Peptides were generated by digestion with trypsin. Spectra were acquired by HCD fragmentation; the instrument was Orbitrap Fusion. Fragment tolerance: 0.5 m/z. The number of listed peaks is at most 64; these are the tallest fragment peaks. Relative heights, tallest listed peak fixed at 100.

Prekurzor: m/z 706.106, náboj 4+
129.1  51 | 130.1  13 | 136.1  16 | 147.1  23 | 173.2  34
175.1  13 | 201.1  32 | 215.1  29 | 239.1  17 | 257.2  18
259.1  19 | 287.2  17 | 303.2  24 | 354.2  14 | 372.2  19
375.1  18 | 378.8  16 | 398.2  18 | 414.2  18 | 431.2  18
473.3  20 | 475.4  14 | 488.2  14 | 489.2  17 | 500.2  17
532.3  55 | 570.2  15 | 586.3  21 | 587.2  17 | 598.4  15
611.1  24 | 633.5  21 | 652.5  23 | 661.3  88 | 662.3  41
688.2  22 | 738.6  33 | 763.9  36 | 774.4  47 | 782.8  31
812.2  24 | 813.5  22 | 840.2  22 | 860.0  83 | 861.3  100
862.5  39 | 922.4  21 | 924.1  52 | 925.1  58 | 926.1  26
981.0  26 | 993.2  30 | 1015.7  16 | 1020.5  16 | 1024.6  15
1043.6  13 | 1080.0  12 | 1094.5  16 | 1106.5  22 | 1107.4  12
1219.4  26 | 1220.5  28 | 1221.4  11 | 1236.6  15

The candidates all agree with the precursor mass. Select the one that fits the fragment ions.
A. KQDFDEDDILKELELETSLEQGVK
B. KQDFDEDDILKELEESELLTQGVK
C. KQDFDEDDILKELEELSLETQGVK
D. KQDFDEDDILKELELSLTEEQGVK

C fits best.

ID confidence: almost certain, 99%
Fragment matches: 861.3 -> y8, 661.3 -> y6, 860.0 -> b14^2, 532.3 -> y5, 924.1 -> b15^2, 129.1 -> y1-H2O or b2^2, 774.4 -> y7, 662.3 -> y6 iso1, 862.5 -> y8 iso1, 993.2 -> b8, 1219.4 -> b10, 981.0 -> b16^2, 303.2 -> y3, 147.1 -> y1, 1106.5 -> b9, 372.2 -> b3, 431.2 -> y4, 257.2 -> b2, 414.2 -> y4-NH3, 239.1 -> b2-H2O, 1015.7 -> b17-H2O^2, 1094.5 -> y19^2, 1024.6 -> b17^2, 1107.4 -> b9 iso1